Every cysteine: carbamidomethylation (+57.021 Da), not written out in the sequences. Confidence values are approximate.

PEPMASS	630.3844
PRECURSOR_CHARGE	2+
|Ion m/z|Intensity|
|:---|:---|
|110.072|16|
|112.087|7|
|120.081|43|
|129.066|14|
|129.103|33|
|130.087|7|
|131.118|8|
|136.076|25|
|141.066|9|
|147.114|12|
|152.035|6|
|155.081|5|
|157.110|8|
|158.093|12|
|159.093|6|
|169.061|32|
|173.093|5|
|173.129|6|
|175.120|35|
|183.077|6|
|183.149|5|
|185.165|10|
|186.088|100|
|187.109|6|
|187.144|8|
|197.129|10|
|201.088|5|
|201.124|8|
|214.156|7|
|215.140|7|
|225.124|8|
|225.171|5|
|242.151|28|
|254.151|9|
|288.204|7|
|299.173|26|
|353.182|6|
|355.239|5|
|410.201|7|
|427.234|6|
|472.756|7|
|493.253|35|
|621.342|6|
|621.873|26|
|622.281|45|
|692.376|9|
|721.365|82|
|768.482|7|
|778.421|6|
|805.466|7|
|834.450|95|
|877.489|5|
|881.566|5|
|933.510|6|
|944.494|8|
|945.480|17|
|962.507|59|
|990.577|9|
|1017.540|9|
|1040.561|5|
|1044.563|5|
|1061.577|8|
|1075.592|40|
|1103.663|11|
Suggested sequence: RILVATNLFGR, probability 90%
Modified residues: none | Elemental formula: C57H98N18O14 | Calculated mass: 1258.7510 Da | Bonds covered: 7 of 10 | Precursor neutral mass: 1258.754 Da
Assigned peaks: y1+ +R = 175.120; y7+ = 778.421; y8+ +V = 877.489; y9+ +L = 990.577; y10+ +I = 1103.663; b7+ = 768.482; b8+ +L = 881.566; y1-H2O+ = 157.110; y1-NH3+ = 158.093; p-NH3++ = 621.873; imm(R-NH3) = 112.087; imm(F) = 120.081

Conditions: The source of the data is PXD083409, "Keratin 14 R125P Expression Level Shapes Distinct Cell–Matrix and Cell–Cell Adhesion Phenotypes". Species: Homo sapiens. The sample: material: integrin adhesion complexes from keratinocytes; time: 72 h culture; extract: DTBP-crosslinked integrin adhesion complex isolation, in-gel trypsin digestion. Cleaved with trypsin. Spectra from Q Exactive HF.